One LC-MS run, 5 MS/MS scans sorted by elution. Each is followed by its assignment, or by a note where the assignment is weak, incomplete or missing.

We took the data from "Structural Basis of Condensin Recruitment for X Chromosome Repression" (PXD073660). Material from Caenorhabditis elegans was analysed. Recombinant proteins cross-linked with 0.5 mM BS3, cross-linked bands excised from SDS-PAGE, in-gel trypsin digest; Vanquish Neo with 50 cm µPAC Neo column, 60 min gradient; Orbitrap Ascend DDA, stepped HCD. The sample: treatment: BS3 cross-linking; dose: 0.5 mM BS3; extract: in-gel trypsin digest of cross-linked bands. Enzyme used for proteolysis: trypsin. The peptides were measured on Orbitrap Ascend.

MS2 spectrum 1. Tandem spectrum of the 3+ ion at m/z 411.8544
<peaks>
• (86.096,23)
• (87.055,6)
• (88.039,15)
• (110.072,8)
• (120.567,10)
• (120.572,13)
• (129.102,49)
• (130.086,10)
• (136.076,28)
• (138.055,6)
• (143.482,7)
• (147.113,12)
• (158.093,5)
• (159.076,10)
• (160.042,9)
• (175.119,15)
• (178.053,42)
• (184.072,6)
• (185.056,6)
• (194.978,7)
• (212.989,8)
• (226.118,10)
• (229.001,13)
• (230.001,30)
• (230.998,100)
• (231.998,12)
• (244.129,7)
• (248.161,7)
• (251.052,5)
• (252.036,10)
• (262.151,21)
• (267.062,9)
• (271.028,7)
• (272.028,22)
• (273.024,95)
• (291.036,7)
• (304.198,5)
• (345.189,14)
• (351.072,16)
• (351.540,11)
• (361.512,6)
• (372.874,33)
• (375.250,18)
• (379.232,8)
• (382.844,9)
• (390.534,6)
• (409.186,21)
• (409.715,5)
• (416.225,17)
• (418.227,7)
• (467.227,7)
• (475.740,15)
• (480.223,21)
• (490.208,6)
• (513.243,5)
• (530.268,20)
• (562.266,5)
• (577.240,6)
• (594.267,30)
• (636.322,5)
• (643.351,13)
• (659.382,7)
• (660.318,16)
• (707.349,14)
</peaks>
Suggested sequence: N(-nh3)DADKINAM(ox)SR (0.70)
Observed mass: 1232.541 Da
Ion assignments:
<peaks>
• (86.096,23) [immonium L/I]
• (87.055,6) [immonium N]
• (88.039,15) [immonium D]
• (110.072,8) [unknown]
• (120.567,10) [unknown]
• (120.572,13) [unknown]
• (129.102,49) [unknown]
• (130.086,10) [unknown]
• (136.076,28) [unknown]
• (138.055,6) [unknown]
• (143.482,7) [unknown]
• (147.113,12) [unknown]
• (158.093,5) [y1-17]
• (159.076,10) [unknown]
• (160.042,9) [unknown]
• (175.119,15) [y1]
• (178.053,42) [unknown]
• (184.072,6) [unknown]
• (185.056,6) [a2]
• (194.978,7) [unknown]
• (212.989,8) [unknown]
• (226.118,10) [unknown]
• (229.001,13) [unknown]
• (230.001,30) [unknown]
• (230.998,100) [unknown]
• (231.998,12) [unknown]
• (244.129,7) [unknown]
• (248.161,7) [unknown]
• (251.052,5) [unknown]
• (252.036,10) [unknown]
• (262.151,21) [y2]
• (267.062,9) [b3-17]
• (271.028,7) [unknown]
• (272.028,22) [unknown]
• (273.024,95) [unknown]
• (291.036,7) [unknown]
• (304.198,5) [unknown]
• (345.189,14) [y3-64]
• (351.072,16) [unknown]
• (351.540,11) [unknown]
• (361.512,6) [unknown]
• (372.874,33) [unknown]
• (375.250,18) [unknown]
• (379.232,8) [unknown]
• (382.844,9) [unknown]
• (390.534,6) [unknown]
• (409.186,21) [y3]
• (409.715,5) [y7-17^2+]
• (416.225,17) [y4-64]
• (418.227,7) [y7^2+]
• (467.227,7) [y8-17^2+]
• (475.740,15) [y8^2+]
• (480.223,21) [y4]
• (490.208,6) [unknown]
• (513.243,5) [unknown]
• (530.268,20) [y5-64]
• (562.266,5) [unknown]
• (577.240,6) [y5-17]
• (594.267,30) [y5]
• (636.322,5) [unknown]
• (643.351,13) [y6-64]
• (659.382,7) [unknown]
• (660.318,16) [unknown]
• (707.349,14) [y6]
</peaks>

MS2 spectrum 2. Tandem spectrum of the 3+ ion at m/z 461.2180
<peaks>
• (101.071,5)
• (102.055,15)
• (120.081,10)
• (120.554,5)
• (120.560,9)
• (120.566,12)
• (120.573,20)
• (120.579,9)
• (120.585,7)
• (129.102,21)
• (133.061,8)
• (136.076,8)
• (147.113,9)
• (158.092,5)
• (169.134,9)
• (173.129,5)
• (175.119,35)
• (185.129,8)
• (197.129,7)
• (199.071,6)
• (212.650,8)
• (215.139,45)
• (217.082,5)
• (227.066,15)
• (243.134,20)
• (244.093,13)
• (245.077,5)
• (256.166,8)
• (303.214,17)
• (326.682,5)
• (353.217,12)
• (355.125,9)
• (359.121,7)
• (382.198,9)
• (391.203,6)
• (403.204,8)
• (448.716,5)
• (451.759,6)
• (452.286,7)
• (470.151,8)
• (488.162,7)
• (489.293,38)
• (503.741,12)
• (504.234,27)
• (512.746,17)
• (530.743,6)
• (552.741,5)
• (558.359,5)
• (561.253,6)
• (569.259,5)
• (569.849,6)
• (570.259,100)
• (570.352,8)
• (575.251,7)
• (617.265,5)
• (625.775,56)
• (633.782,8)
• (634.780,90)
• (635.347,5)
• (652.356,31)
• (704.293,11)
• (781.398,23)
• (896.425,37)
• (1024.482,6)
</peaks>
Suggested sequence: IEDQDEFW(ox)KR (0.30)
Observed mass: 1380.632 Da
Ion assignments:
<peaks>
• (101.071,5) [immonium Q]
• (102.055,15) [immonium E]
• (120.081,10) [immonium F]
• (120.554,5) [unknown]
• (120.560,9) [unknown]
• (120.566,12) [unknown]
• (120.573,20) [unknown]
• (120.579,9) [unknown]
• (120.585,7) [unknown]
• (129.102,21) [unknown]
• (133.061,8) [unknown]
• (136.076,8) [unknown]
• (147.113,9) [unknown]
• (158.092,5) [y1-17]
• (169.134,9) [unknown]
• (173.129,5) [unknown]
• (175.119,35) [y1]
• (185.129,8) [unknown]
• (197.129,7) [unknown]
• (199.071,6) [unknown]
• (212.650,8) [unknown]
• (215.139,45) [a2]
• (217.082,5) [internal ED-28]
• (227.066,15) [internal ED-18]
• (243.134,20) [b2]
• (244.093,13) [internal DQ]
• (245.077,5) [internal ED]
• (256.166,8) [unknown]
• (303.214,17) [y2]
• (326.682,5) [y4^2+]
• (353.217,12) [unknown]
• (355.125,9) [unknown]
• (359.121,7) [internal DQD]
• (382.198,9) [y5-18^2+]
• (391.203,6) [y5^2+]
• (403.204,8) [unknown]
• (448.716,5) [y6^2+]
• (451.759,6) [unknown]
• (452.286,7) [unknown]
• (470.151,8) [unknown]
• (488.162,7) [internal EDQD]
• (489.293,38) [unknown]
• (503.741,12) [y7-18^2+]
• (504.234,27) [y7-17^2+]
• (512.746,17) [y7^2+]
• (530.743,6) [unknown]
• (552.741,5) [unknown]
• (558.359,5) [unknown]
• (561.253,6) [y8-18^2+]
• (569.259,5) [unknown]
• (569.849,6) [unknown]
• (570.259,100) [y8^2+]
• (570.352,8) [unknown]
• (575.251,7) [unknown]
• (617.265,5) [unknown]
• (625.775,56) [y9-18^2+]
• (633.782,8) [unknown]
• (634.780,90) [y9^2+]
• (635.347,5) [unknown]
• (652.356,31) [y4]
• (704.293,11) [unknown]
• (781.398,23) [y5]
• (896.425,37) [y6]
• (1024.482,6) [y7]
</peaks>

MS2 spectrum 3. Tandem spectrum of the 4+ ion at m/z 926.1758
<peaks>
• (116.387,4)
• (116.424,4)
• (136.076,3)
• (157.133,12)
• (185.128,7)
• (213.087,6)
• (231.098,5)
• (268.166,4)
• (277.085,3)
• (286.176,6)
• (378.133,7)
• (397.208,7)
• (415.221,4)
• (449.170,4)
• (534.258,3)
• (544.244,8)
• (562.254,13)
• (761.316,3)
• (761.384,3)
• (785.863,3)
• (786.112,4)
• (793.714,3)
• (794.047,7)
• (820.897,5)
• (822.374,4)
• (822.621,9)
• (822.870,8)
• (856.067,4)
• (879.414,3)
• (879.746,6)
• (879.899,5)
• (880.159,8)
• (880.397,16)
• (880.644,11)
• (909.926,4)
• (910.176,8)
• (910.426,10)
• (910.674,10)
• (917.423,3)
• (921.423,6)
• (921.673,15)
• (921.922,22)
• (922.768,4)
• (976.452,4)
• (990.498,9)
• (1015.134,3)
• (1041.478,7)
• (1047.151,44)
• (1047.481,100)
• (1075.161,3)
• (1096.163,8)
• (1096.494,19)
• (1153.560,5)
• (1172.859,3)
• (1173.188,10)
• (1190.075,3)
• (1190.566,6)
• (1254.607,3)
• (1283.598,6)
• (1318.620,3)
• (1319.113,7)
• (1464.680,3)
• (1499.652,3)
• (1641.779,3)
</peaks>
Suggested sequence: ALTEM(ox)PDYQAADERPNNQPTTSTYGTANTENRK via the M+1 peak (0.65); else ALTEM(ox)PDYQAADERPNN(deam)QPTTSTYGTANTENRK (0.10); else ALTEM(ox)PDYQAADERPN(deam)NQPTTSTYGTANTENRK (0.10)
Observed mass: 3700.674 Da (M+1 peak)
Ion assignments (best match):
<peaks>
• (116.387,4) [unknown]
• (116.424,4) [unknown]
• (136.076,3) [immonium Y]
• (157.133,12) [a2]
• (185.128,7) [b2]
• (213.087,6) [internal PD]
• (231.098,5) [internal TE]
• (268.166,4) [b3-18]
• (277.085,3) [internal EM(ox)]
• (286.176,6) [b3]
• (378.133,7) [internal TEM(ox)]
• (397.208,7) [b4-18]
• (415.221,4) [b4]
• (449.170,4) [unknown]
• (534.258,3) [a5]
• (544.244,8) [b5-18]
• (562.254,13) [b5]
• (761.316,3) [unknown]
• (761.384,3) [y6]
• (785.863,3) [unknown]
• (786.112,4) [unknown]
• (793.714,3) [y21^3+]
• (794.047,7) [y21^3+ M+1]
• (820.897,5) [y15^2+]
• (822.374,4) [unknown]
• (822.621,9) [unknown]
• (822.870,8) [unknown]
• (856.067,4) [unknown]
• (879.414,3) [y24^3+]
• (879.746,6) [y24^3+ M+1]
• (879.899,5) [y31^4+]
• (880.159,8) [unknown]
• (880.397,16) [unknown]
• (880.644,11) [unknown]
• (909.926,4) [parent-64^4+]
• (910.176,8) [parent-64^4+ M+1]
• (910.426,10) [parent-64^4+ M+2]
• (910.674,10) [parent-64^4+ M+3]
• (917.423,3) [unknown]
• (921.423,6) [parent-18^4+]
• (921.673,15) [parent-17^4+]
• (921.922,22) [parent-17^4+ M+1]
• (922.768,4) [unknown]
• (976.452,4) [y26^3+]
• (990.498,9) [y9]
• (1015.134,3) [unknown]
• (1041.478,7) [unknown]
• (1047.151,44) [y28^3+]
• (1047.481,100) [y28^3+ M+1]
• (1075.161,3) [unknown]
• (1096.163,8) [y29^3+]
• (1096.494,19) [y29^3+ M+1]
• (1153.560,5) [y10]
• (1172.859,3) [y31^3+]
• (1173.188,10) [y31^3+ M+1]
• (1190.075,3) [y21^2+]
• (1190.566,6) [unknown]
• (1254.607,3) [y11]
• (1283.598,6) [unknown]
• (1318.620,3) [y24^2+]
• (1319.113,7) [y24^2+ M+1]
• (1464.680,3) [unknown]
• (1499.652,3) [unknown]
• (1641.779,3) [unknown]
</peaks>

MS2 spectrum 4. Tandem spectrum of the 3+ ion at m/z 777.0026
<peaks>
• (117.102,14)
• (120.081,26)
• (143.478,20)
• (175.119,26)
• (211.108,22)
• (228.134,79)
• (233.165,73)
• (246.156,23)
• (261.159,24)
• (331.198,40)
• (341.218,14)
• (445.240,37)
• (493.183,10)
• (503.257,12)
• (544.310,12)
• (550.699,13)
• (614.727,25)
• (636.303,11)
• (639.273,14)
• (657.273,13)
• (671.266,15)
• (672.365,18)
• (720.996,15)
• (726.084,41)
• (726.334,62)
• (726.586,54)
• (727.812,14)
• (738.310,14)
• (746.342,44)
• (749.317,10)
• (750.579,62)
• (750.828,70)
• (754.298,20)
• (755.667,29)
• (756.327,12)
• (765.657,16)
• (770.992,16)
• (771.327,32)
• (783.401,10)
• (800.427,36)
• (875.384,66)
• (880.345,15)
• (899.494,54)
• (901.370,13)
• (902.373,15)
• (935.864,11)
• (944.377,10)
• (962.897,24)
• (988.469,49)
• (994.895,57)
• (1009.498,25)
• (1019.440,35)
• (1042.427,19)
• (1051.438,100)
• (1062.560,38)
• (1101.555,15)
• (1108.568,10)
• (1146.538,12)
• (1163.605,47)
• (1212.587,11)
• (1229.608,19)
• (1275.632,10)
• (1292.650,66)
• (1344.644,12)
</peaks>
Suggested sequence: VQLTQM(ox)DDDQLLENEQEAR plus a calcium ion in place of two protons (+37.947 Da), site not determined (0.90)
Protein match: Condensin complex subunit 1 (dpy-28, Q9U2M1); Taxon: Caenorhabditis elegans; Observed mass: 2327.986 Da
Ion assignments:
<peaks>
• (117.102,14) [unknown]
• (120.081,26) [unknown]
• (143.478,20) [unknown]
• (175.119,26) [y1]
• (211.108,22) [b2-17]
• (228.134,79) [b2]
• (233.165,73) [unknown]
• (246.156,23) [y2]
• (261.159,24) [unknown]
• (331.198,40) [unknown]
• (341.218,14) [b3]
• (445.240,37) [unknown]
• (493.183,10) [unknown]
• (503.257,12) [y4]
• (544.310,12) [unknown]
• (550.699,13) [unknown]
• (614.727,25) [unknown]
• (636.303,11) [unknown]
• (639.273,14) [unknown]
• (657.273,13) [unknown]
• (671.266,15) [unknown]
• (672.365,18) [unknown]
• (720.996,15) [unknown]
• (726.084,41) [unknown]
• (726.334,62) [unknown]
• (726.586,54) [unknown]
• (727.812,14) [unknown]
• (738.310,14) [unknown]
• (746.342,44) [y6]
• (749.317,10) [y12^2+]
• (750.579,62) [unknown]
• (750.828,70) [unknown]
• (754.298,20) [unknown]
• (755.667,29) [parent-64^3+]
• (756.327,12) [unknown]
• (765.657,16) [unknown]
• (770.992,16) [parent-18^3+]
• (771.327,32) [parent-17^3+]
• (783.401,10) [unknown]
• (800.427,36) [unknown]
• (875.384,66) [y7]
• (880.345,15) [y14^2+]
• (899.494,54) [unknown]
• (901.370,13) [unknown]
• (902.373,15) [unknown]
• (935.864,11) [y15-17^2+]
• (944.377,10) [y15^2+]
• (962.897,24) [y16-64^2+]
• (988.469,49) [y8]
• (994.895,57) [y16^2+]
• (1009.498,25) [unknown]
• (1019.440,35) [y17-64^2+]
• (1042.427,19) [y17-18^2+]
• (1051.438,100) [y17^2+]
• (1062.560,38) [unknown]
• (1101.555,15) [y9]
• (1108.568,10) [unknown]
• (1146.538,12) [unknown]
• (1163.605,47) [unknown]
• (1212.587,11) [y10-17]
• (1229.608,19) [y10]
• (1275.632,10) [unknown]
• (1292.650,66) [unknown]
• (1344.644,12) [y11]
</peaks>

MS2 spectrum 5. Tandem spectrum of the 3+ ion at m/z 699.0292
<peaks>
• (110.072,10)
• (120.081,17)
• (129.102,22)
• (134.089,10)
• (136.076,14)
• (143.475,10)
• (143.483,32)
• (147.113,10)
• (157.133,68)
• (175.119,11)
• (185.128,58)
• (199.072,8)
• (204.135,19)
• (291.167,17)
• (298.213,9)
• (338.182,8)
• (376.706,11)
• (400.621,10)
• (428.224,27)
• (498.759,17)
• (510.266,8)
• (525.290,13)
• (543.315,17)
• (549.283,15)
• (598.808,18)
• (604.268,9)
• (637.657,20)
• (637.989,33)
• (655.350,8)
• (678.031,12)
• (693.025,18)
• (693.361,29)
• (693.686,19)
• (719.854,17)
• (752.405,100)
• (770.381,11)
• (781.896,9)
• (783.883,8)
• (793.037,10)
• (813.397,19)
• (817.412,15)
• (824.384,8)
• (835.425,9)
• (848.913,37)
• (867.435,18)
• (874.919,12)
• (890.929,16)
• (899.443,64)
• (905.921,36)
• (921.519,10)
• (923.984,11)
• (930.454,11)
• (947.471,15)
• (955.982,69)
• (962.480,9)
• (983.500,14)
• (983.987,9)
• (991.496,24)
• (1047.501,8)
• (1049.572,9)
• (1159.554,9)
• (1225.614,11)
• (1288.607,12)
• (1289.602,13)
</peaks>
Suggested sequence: LALTASHINQM(ox)FPNIHSK(cam) (0.30); else LALTASHINQM(ox)FPNIH(cam)SK (0.20)
These differ only in where the modification sits.
Observed mass: 2094.066 Da
Ion assignments (best match):
<peaks>
• (110.072,10) [immonium H]
• (120.081,17) [immonium F]
• (129.102,22) [unknown]
• (134.089,10) [unknown]
• (136.076,14) [unknown]
• (143.475,10) [unknown]
• (143.483,32) [unknown]
• (147.113,10) [unknown]
• (157.133,68) [a2]
• (175.119,11) [unknown]
• (185.128,58) [b2]
• (199.072,8) [unknown]
• (204.135,19) [y1]
• (291.167,17) [y2]
• (298.213,9) [b3]
• (338.182,8) [internal SHI]
• (376.706,11) [y6^2+]
• (400.621,10) [unknown]
• (428.224,27) [y3]
• (498.759,17) [unknown]
• (510.266,8) [unknown]
• (525.290,13) [b10^2+]
• (543.315,17) [unknown]
• (549.283,15) [unknown]
• (598.808,18) [b11^2+]
• (604.268,9) [unknown]
• (637.657,20) [y16^3+]
• (637.989,33) [y16^3+ M+1]
• (655.350,8) [y5]
• (678.031,12) [unknown]
• (693.025,18) [parent-18^3+]
• (693.361,29) [parent-17^3+]
• (693.686,19) [unknown]
• (719.854,17) [unknown]
• (752.405,100) [y6]
• (770.381,11) [unknown]
• (781.896,9) [unknown]
• (783.883,8) [unknown]
• (793.037,10) [unknown]
• (813.397,19) [y13^2+]
• (817.412,15) [unknown]
• (824.384,8) [unknown]
• (835.425,9) [unknown]
• (848.913,37) [y14^2+]
• (867.435,18) [y15-64^2+]
• (874.919,12) [unknown]
• (890.929,16) [y15-17^2+]
• (899.443,64) [y15^2+]
• (905.921,36) [unknown]
• (921.519,10) [b9]
• (923.984,11) [y16-64^2+]
• (930.454,11) [unknown]
• (947.471,15) [y16-17^2+]
• (955.982,69) [y16^2+]
• (962.480,9) [unknown]
• (983.500,14) [unknown]
• (983.987,9) [unknown]
• (991.496,24) [y17^2+]
• (1047.501,8) [unknown]
• (1049.572,9) [b10]
• (1159.554,9) [unknown]
• (1225.614,11) [unknown]
• (1288.607,12) [y10]
• (1289.602,13) [y10 M+1]
</peaks>